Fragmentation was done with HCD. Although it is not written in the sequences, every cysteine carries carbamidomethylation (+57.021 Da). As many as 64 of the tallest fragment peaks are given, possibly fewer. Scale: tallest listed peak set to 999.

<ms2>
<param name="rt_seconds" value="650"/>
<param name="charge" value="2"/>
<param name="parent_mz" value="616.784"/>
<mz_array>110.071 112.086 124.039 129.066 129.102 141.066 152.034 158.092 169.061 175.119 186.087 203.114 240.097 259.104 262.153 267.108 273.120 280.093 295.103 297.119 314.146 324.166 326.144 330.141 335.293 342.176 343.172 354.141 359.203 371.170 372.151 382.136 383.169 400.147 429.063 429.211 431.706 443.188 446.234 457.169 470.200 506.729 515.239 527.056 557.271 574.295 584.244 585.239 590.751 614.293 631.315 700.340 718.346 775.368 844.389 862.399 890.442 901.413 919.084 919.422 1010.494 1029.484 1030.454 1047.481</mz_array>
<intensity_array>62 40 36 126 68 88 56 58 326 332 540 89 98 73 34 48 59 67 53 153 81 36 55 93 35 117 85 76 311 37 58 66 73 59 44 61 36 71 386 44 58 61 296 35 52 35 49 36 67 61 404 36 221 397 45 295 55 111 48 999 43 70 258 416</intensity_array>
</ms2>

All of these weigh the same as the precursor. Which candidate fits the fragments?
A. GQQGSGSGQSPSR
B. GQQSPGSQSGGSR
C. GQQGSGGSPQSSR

Choice A, GQQGSGSGQSPSR. Looking at matched b and y ions, we get 15 for A, 6 for B and 12 for C.

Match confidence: very high
Matched peaks: 112.086 [imm(R-NH3)] | 158.092 [a2] | 169.061 [b2-NH3] | 175.119 [y1] | 186.087 [b2] | 262.153 [y2] | 273.120 [internal QGS] | 297.119 [b3-NH3] | 314.146 [b3] | 330.141 [internal QGSG] | 342.176 [y3-NH3] | 343.172 [a4] | 354.141 [b4-NH3] | 359.203 [y3] | 371.170 [b4] | 429.211 [y4-NH3] | 431.706 [y9^2] | 446.234 [y4] | 515.239 [y11-H2O^2] | 557.271 [y5-NH3] | 574.295 [y5] | 584.244 [b7-H2O] | 614.293 [y6-NH3] | 631.315 [y6] | 700.340 [y7-H2O] | 718.346 [y7] | 775.368 [y8] | 844.389 [y9-H2O] | 862.399 [y9] | 901.413 [y10-H2O] | 919.422 [y10] | 1030.454 [y11-NH3] | 1047.481 [y11]